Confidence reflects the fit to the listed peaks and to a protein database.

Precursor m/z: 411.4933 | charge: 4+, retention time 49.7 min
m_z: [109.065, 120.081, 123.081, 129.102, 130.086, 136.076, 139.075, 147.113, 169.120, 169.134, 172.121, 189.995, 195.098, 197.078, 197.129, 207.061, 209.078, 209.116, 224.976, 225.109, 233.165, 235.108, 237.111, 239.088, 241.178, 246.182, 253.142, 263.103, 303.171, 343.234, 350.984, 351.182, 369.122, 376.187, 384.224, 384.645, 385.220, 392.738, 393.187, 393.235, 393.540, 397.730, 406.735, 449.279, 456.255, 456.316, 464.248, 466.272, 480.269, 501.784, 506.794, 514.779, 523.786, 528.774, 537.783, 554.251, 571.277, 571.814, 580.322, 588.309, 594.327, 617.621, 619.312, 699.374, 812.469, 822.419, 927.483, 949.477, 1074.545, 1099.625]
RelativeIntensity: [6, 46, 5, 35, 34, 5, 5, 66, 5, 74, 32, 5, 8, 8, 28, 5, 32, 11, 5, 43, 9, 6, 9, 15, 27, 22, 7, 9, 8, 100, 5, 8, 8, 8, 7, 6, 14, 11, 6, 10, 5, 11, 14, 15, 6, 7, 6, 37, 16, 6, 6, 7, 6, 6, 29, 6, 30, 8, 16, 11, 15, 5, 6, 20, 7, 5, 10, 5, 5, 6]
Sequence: RLDADKIFDLLPVK
Confidence: high, 99%
Chemical formula: C76H127N19O21; Explained intensity: 60%; Precursor neutral mass: 1641.944 Da
Annotated peaks: [(120.081, "immonium F"), (129.102, "y1-18"), (130.086, "y1-17"), (147.113, "y1"), (169.134, "int. PV-28"), (172.121, "y3(2+)"), (197.129, "int. PV"), (235.108, "int. FD-28"), (246.182, "y2"), (263.103, "int. FD"), (343.234, "y3"), (376.187, "int. IFD"), (385.220, "b3"), (397.730, "b7-18(2+)"), (406.735, "b7(2+)"), (456.255, "b4"), (456.316, "y4"), (480.269, "b8(2+)"), (528.774, "b9-18(2+)"), (537.783, "b9(2+)"), (554.251, "b5-17"), (571.277, "b5"), (594.327, "b10(2+)"), (699.374, "b6"), (812.469, "b7"), (1074.545, "b9")]

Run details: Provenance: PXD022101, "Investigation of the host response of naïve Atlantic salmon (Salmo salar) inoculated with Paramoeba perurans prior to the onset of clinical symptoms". Organism of origin: Salmo salar. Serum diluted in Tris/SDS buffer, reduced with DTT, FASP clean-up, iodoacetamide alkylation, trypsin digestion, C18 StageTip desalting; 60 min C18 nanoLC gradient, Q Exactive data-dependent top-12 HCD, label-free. Protease used: trypsin. MS instrument: Q Exactive | fragmentation: HCD.